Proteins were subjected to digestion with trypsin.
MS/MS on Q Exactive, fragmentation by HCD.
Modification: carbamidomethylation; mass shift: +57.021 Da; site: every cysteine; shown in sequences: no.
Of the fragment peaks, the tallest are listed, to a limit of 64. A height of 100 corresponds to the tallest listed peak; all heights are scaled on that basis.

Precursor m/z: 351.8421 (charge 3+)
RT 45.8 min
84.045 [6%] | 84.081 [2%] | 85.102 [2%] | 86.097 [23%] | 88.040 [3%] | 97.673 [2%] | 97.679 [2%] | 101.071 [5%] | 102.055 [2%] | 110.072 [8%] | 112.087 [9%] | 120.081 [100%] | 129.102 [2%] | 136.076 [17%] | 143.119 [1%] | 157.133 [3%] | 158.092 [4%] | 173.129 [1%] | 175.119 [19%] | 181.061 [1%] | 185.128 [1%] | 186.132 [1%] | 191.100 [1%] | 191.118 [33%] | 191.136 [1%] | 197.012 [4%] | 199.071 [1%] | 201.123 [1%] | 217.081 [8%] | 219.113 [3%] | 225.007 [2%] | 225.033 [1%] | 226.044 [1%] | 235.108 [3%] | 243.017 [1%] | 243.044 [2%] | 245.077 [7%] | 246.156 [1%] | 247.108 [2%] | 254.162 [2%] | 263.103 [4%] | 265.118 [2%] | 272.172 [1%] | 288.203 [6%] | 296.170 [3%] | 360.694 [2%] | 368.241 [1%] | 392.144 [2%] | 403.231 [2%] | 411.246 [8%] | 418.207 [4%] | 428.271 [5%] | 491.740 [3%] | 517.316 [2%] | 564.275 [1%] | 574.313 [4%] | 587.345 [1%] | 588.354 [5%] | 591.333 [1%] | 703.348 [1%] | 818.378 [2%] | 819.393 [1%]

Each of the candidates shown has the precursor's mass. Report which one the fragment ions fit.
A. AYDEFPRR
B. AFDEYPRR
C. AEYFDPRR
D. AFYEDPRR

Answer: B, AFDEYPRR. Matched b and y ions: 4 for A, 8 for B, 3 for C and 5 for D.

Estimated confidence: secure, 99%
Ion assignments: imm. F = 120.081 | a2 = 191.118 | y1 = 175.119 | imm. Y = 136.076 | imm. R-NH3 = 112.087 | internal DE-CO = 217.081 | y3-NH3 = 411.246 | internal DE = 245.077 | imm. E-H2O = 84.045 | y3 = 428.271 | y4-NH3 = 574.313 | internal FD = 263.103 | y6(2+) = 418.207 | y1-NH3 = 158.092 | y7(2+) = 491.740 | b2 = 219.113 | internal FD-CO = 235.108 | y4(2+) = 296.170 | imm. D = 88.040 | internal FDE = 392.144 | internal PR = 254.162 | y5(2+) = 360.694 | imm. E = 102.055 | y6-NH3 = 818.378 | y5-NH3 = 703.348 | y4 = 591.333